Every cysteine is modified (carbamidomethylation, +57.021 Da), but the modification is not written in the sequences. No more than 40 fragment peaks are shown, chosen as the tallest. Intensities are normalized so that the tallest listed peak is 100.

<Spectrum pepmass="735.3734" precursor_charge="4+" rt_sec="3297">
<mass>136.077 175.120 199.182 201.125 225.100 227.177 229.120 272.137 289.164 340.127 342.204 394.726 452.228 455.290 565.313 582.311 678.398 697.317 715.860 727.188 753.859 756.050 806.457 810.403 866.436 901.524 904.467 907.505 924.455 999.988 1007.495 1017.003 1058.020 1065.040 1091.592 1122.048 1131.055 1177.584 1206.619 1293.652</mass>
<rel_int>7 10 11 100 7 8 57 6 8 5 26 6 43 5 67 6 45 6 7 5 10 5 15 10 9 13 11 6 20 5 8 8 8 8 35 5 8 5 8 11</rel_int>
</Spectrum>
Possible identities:
1) DLLLMSHLQETVQHSDPSTQILYNR, high
PTMs: none | Elemental formula: C127H204N36O42S | Theoretical neutral mass: 2937.4655 Da | Error: -0.3 ppm | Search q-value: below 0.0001 | Measured neutral mass: 2937.464 Da
Explained peaks:
* 136.077 = immonium Y
* 175.120 = y1
* 199.182 = int. LL-CO
* 201.125 = a2
* 225.100 = int. SH
* 227.177 = int. LL
* 229.120 = b2
* 272.137 = y2-NH3
* 289.164 = y2
* 340.127 = int. HSD
* 342.204 = b3
* 452.228 = y3
* 455.290 = b4
* 565.313 = y4
* 678.398 = y5
* 715.860 = y12(2+)
* 756.050 = y19(3+)
* 806.457 = y6
* 866.436 = y22(3+)
* 907.505 = y7
* 924.455 = b16(2+)
* 999.988 = y17-NH3(2+)
* 1007.495 = b18-H2O(2+)
* 1058.020 = b19-H2O(2+)
* 1065.040 = y18(2+)
* 1091.592 = y9
* 1122.048 = b20-H2O(2+)
* 1131.055 = b20(2+)
* 1206.619 = y10
* 1293.652 = y11

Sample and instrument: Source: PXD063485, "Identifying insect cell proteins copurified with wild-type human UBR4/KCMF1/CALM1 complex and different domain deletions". Derived from Trichoplusia ni. The sample: strain: High Five cells; material: purified recombinant human UBR4/KCMF1/CALM1 complex with copurified insect proteins; extract: HisTrap affinity and size-exclusion purification. Protein digestion was performed with trypsin. Peptides were fragmented with HCD and the spectra were recorded on Orbitrap Exploris 480.